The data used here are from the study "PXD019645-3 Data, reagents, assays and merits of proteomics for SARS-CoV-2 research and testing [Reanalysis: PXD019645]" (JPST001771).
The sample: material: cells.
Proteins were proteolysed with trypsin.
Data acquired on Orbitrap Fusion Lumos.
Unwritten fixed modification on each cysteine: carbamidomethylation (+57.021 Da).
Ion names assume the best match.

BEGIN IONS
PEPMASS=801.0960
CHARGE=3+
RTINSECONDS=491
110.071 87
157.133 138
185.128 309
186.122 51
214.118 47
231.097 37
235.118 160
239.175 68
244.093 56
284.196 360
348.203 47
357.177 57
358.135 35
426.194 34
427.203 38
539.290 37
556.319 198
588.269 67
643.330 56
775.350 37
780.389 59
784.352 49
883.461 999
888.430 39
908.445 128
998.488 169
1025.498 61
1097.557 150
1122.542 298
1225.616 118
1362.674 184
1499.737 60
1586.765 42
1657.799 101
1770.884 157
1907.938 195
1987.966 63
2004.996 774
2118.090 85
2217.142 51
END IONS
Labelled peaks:
556.319 → y6
883.461 → y9
998.488 → y10
1097.557 → y11
1225.616 → y12
1362.674 → y13
1499.737 → y14
1586.765 → y15
1657.799 → y16
1770.884 → y17
1907.938 → y18
2004.996 → y19
2118.090 → y20
2217.142 → y21
185.128 → b2
284.196 → b3
539.290 → y6-NH3
1987.966 → y19-NH3
157.133 → a2
214.118 → internal VGG
231.097 → internal TE
235.118 → internal PH
348.203 → internal LPH
643.330 → internal PHIASH
110.071 → immonium H
Best match: ALVLPHIASHHQVDPTEPVGGAR (prob. 99%)
PTMs: none
Elemental formula: C106H169N33O31
Theoretical neutral mass: 2400.2662 Da
Mass error: -0.0 ppm
Bonds covered: 14 of 22
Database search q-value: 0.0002
Neutral mass: 2400.266 Da
Order not shown by the fragments: A1-L2, P15-E17, P18-R23